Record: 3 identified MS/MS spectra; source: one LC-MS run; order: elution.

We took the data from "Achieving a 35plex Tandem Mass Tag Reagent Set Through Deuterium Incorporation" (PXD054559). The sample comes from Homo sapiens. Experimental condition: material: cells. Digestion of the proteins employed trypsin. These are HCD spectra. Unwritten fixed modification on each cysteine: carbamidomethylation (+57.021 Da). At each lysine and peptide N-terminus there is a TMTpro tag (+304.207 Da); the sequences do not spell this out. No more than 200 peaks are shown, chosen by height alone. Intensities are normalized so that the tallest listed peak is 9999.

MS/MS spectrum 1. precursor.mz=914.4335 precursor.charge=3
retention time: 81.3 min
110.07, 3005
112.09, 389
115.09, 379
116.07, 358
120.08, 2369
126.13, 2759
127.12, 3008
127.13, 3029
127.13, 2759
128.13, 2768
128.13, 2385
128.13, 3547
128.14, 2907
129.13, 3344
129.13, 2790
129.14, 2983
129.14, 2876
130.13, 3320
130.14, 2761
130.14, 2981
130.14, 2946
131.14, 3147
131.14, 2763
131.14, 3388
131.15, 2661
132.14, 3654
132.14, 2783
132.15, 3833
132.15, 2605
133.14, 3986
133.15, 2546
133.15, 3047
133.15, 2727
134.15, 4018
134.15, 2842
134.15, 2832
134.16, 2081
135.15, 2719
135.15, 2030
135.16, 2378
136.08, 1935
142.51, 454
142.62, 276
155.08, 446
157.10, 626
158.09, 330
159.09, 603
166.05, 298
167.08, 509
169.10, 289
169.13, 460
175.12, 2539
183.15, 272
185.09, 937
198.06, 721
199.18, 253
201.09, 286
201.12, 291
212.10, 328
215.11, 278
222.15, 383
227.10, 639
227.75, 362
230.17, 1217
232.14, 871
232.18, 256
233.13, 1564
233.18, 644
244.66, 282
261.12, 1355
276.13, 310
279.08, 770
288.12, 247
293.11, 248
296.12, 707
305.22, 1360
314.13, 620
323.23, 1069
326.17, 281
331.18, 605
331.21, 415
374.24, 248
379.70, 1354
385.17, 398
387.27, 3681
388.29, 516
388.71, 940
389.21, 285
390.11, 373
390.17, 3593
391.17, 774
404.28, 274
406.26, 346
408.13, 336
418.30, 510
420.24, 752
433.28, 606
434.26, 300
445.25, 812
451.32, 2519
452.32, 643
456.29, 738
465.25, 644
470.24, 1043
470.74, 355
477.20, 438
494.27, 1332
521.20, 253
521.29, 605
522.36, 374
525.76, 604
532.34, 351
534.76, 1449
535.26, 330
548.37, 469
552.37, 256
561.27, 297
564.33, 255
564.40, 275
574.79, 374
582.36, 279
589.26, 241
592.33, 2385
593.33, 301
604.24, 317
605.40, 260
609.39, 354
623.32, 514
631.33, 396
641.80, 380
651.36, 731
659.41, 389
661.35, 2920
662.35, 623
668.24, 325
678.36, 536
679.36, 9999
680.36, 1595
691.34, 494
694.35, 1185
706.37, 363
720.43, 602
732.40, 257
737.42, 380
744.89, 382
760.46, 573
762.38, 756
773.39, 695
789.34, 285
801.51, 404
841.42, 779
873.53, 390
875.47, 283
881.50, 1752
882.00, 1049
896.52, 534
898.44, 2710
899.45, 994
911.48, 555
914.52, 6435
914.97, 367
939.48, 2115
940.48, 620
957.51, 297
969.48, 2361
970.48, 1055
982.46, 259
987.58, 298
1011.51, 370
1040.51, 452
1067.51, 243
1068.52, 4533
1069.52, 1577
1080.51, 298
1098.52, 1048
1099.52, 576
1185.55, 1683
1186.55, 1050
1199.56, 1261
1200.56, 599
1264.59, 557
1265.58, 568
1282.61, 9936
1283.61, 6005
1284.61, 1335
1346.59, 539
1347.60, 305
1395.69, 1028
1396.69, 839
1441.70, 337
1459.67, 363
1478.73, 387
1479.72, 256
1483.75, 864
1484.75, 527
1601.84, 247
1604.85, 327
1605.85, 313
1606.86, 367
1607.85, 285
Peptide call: DTASPYEMM[+15.9949]LPSEAGFAEYVGR [98%]
Order taken from the database: P5-Y6
Peak labels:
  112.09 immonium R-NH3
  120.08 immonium F
  126.13 reporter ion
  127.12 reporter ion
  127.13 reporter ion
  127.13 reporter ion
  128.13 reporter ion
  128.13 reporter ion
  128.13 reporter ion
  128.14 reporter ion
  129.13 reporter ion
  129.13 reporter ion
  129.14 reporter ion
  129.14 reporter ion
  130.13 reporter ion
  130.14 reporter ion
  130.14 reporter ion
  130.14 reporter ion
  131.14 reporter ion
  131.14 reporter ion
  131.14 reporter ion
  131.15 reporter ion
  132.14 reporter ion
  132.14 reporter ion
  132.15 reporter ion
  132.15 reporter ion
  133.14 reporter ion
  133.15 reporter ion
  133.15 reporter ion
  133.15 reporter ion
  134.15 reporter ion
  134.15 reporter ion
  134.15 reporter ion
  134.16 reporter ion
  135.15 reporter ion
  135.15 reporter ion
  135.16 reporter ion
  136.08 immonium Y
  157.10 VG internal
  158.09 y_1-NH3
  167.08 SP-H2O internal
  175.12 y_1
  185.09 SP internal
  201.09 EA internal
  215.11 y_2-NH3
  232.14 y_2
  233.13 PY-CO internal
  261.12 PY internal
  276.13 AGF internal
  279.08 MM[+15.9949] internal
  288.12 SEA internal
  293.11 YE internal
  296.12 PSE-H2O internal
  305.22 cleaved tag
  314.13 PSE internal
  331.21 y_3
  385.17 PSEA internal
  390.11 EMM[+15.9949]-H2O internal
  390.17 PYE internal
  391.17 PYE internal iso1
  408.13 EMM[+15.9949] internal
  420.24 b_1
  477.20 SPYE internal
  494.27 y_4
  521.20 PYEM internal
  521.29 b_2
  564.33 a_3
  589.26 PSEAGF internal
  592.33 b_3
  593.33 b_3 iso1
  623.32 y_5
  641.80 y_12++
  651.36 a_4
  661.35 b_4-H2O
  662.35 b_4-H2O iso1
  668.24 PYEMM[+15.9949] internal
  679.36 b_4
  680.36 b_4 iso1
  694.35 y_6
  841.42 y_7
  898.44 y_8
  899.45 y_8 iso1
  911.48 a_6
  939.48 b_6
  940.48 b_6 iso1
  969.48 y_9
  970.48 y_9 iso1
  1068.52 b_7
  1069.52 b_7 iso1
  1080.51 y_10-H2O
  1098.52 y_10
  1099.52 y_10 iso1
  1185.55 y_11
  1186.55 y_11 iso1
  1199.56 b_8
  1200.56 b_8 iso1
  1264.59 y_12-H2O
  1265.58 y_12-NH3
  1282.61 y_12
  1283.61 y_12 iso1
  1284.61 y_12 iso2
  1346.59 b_9
  1395.69 y_13
  1396.69 y_13 iso1
  1459.67 b_10
  1478.73 y_14-CH4SO
  1479.72 y_14-CH4SO iso1

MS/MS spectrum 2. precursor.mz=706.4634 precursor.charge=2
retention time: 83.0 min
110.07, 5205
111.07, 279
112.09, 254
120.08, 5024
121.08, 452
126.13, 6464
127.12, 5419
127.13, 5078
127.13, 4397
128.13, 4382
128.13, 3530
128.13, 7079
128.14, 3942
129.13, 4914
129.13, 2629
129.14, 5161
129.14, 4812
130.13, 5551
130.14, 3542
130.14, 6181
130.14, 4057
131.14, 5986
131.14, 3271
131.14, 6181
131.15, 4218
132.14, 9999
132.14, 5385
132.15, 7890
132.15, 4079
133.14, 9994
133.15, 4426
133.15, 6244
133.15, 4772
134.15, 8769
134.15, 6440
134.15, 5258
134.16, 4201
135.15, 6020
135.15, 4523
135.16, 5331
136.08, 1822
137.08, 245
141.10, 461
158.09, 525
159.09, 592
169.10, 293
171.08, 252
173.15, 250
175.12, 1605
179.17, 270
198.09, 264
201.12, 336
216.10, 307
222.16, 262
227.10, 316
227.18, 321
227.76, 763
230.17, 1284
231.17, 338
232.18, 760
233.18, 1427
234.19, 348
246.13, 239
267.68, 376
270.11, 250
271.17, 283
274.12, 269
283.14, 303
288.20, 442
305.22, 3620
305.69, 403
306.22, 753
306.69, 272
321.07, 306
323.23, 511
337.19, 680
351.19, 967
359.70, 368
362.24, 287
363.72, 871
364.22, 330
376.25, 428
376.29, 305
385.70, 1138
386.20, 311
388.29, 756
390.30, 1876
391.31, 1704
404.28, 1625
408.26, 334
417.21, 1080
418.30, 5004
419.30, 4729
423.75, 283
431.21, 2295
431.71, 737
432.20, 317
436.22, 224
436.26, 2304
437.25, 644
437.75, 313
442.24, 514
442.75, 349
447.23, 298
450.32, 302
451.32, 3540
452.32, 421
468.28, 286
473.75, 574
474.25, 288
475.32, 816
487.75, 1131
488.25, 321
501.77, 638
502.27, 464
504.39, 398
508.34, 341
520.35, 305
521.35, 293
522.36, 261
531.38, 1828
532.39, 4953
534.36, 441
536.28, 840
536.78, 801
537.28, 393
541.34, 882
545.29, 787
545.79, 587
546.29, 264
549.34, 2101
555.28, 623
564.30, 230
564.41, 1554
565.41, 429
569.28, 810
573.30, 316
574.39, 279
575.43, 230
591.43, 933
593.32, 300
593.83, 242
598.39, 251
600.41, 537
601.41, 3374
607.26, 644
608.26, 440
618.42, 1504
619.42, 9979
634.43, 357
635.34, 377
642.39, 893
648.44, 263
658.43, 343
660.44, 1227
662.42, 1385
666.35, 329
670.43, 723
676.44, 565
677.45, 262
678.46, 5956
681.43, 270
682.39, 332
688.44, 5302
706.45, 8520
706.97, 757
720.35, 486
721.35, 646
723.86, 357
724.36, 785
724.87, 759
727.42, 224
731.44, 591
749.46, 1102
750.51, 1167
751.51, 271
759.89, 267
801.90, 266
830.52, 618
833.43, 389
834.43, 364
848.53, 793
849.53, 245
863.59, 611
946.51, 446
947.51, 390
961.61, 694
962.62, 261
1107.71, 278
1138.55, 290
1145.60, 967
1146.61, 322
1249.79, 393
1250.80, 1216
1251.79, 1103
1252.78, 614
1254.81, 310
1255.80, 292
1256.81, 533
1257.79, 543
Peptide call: IFPSVIK [85%]
Order taken from the database: F2-P3
Peak labels:
  120.08 immonium F
  121.08 immonium F iso1
  126.13 reporter ion
  127.12 reporter ion
  127.13 reporter ion
  127.13 reporter ion
  128.13 reporter ion
  128.13 reporter ion
  128.13 reporter ion
  128.14 reporter ion
  129.13 reporter ion
  129.13 reporter ion
  129.14 reporter ion
  129.14 reporter ion
  130.13 reporter ion
  130.14 reporter ion
  130.14 reporter ion
  130.14 reporter ion
  131.14 reporter ion
  131.14 reporter ion
  131.14 reporter ion
  131.15 reporter ion
  132.14 reporter ion
  132.14 reporter ion
  132.15 reporter ion
  132.15 reporter ion
  133.14 reporter ion
  133.15 reporter ion
  133.15 reporter ion
  133.15 reporter ion
  134.15 reporter ion
  134.15 reporter ion
  134.15 reporter ion
  134.16 reporter ion
  135.15 reporter ion
  135.15 reporter ion
  135.16 reporter ion
  305.22 cleaved tag
  306.22 cleaved tag iso1
  390.30 a_1
  418.30 b_1
  451.32 y_1
  452.32 y_1 iso1
  564.41 y_2
  565.41 y_2 iso1
  634.43 a_3
  662.42 b_3
  731.44 b_4-H2O
  749.46 b_4
  750.51 y_4
  751.51 y_4 iso1
  830.52 b_5-H2O
  848.53 b_5
  849.53 b_5 iso1
  961.61 b_6
  962.62 b_6 iso1

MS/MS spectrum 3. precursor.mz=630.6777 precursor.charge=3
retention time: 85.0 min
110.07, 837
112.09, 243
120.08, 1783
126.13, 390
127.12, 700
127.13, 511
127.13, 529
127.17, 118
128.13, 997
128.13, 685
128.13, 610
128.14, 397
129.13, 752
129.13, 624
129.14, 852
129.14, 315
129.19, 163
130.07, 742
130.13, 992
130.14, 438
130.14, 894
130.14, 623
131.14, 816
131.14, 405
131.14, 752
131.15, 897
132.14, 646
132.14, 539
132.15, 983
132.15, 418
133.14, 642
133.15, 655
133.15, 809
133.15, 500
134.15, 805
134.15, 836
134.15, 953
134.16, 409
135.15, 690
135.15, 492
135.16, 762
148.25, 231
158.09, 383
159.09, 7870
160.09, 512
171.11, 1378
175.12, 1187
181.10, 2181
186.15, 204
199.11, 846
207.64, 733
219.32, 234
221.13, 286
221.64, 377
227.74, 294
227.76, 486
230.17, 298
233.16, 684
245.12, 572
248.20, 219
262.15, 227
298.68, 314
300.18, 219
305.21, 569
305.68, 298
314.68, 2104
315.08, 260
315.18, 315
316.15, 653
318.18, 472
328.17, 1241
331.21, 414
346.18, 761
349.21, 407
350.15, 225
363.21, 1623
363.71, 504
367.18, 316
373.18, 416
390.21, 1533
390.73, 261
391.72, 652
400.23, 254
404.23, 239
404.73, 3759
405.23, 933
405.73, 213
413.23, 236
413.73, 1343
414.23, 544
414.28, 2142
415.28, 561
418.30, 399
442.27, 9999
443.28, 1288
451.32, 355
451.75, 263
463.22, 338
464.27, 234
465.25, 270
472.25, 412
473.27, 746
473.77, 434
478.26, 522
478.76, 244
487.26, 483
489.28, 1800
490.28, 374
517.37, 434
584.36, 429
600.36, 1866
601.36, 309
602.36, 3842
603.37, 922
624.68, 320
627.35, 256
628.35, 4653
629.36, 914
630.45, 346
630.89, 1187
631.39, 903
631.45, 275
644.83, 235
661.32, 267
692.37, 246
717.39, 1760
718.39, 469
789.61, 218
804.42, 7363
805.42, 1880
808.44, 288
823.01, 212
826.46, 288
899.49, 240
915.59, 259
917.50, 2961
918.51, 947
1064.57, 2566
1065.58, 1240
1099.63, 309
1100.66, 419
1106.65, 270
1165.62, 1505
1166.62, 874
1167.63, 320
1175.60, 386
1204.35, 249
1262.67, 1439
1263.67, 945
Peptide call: HWPTFISDIVGASR [99%]
Order taken from the database: G11-A12
Peak labels:
  110.07 immonium H
  112.09 immonium R-NH3
  120.08 immonium F
  126.13 reporter ion
  127.12 reporter ion
  127.13 reporter ion
  127.13 reporter ion
  128.13 reporter ion
  128.13 reporter ion
  128.13 reporter ion
  128.14 reporter ion
  129.13 reporter ion
  129.13 reporter ion
  129.14 reporter ion
  129.14 reporter ion
  130.13 reporter ion
  130.14 reporter ion
  130.14 reporter ion
  130.14 reporter ion
  131.14 reporter ion
  131.14 reporter ion
  131.14 reporter ion
  131.15 reporter ion
  132.14 reporter ion
  132.14 reporter ion
  132.15 reporter ion
  132.15 reporter ion
  133.14 reporter ion
  133.15 reporter ion
  133.15 reporter ion
  133.15 reporter ion
  134.15 reporter ion
  134.15 reporter ion
  134.15 reporter ion
  134.16 reporter ion
  135.15 reporter ion
  135.15 reporter ion
  135.16 reporter ion
  158.09 y_1-NH3
  159.09 immonium W
  160.09 immonium W iso1
  171.11 PT-CO internal
  175.12 y_1
  181.10 PT-H2O internal
  199.11 PT internal
  221.64 b_1++
  245.12 y_2-NH3
  262.15 y_2
  305.21 cleaved tag
  305.68 b_2-H2O++
  314.68 b_2++
  315.18 b_2++ iso1
  316.15 ISD internal
  328.17 PTF-H2O internal
  346.18 PTF internal
  363.21 b_3++
  363.71 b_3++ iso1
  373.18 y_4-NH3
  390.21 y_4
  404.73 b_4-H2O++
  405.23 b_4-H2O++ iso1
  405.73 b_4-H2O++ iso2
  413.73 b_4++
  414.23 b_4++ iso1
  414.28 a_1
  415.28 a_1 iso1
  442.27 b_1
  443.28 b_1 iso1
  463.22 FISD internal
  472.25 y_5-NH3
  478.26 b_5-H2O++
  478.76 b_5-H2O++ iso1
  487.26 b_5++
  489.28 y_5
  490.28 y_5 iso1
  584.36 y_6-H2O
  600.36 a_2
  601.36 a_2 iso1
  602.36 y_6
  603.37 y_6 iso1
  624.68 prec-H2O+++
  628.35 b_2
  629.36 b_2 iso1
  644.83 b_8++
  661.32 PTFISD internal
  692.37 b_9-H2O++
  717.39 y_7
  718.39 y_7 iso1
  804.42 y_8
  805.42 y_8 iso1
  808.44 b_4-H2O
  826.46 b_4
  899.49 y_9-H2O
  917.50 y_9
  918.51 y_9 iso1
  1064.57 y_10
  1065.58 y_10 iso1
  1165.62 y_11
  1166.62 y_11 iso1
  1167.63 y_11 iso2
  1262.67 y_12
  1263.67 y_12 iso1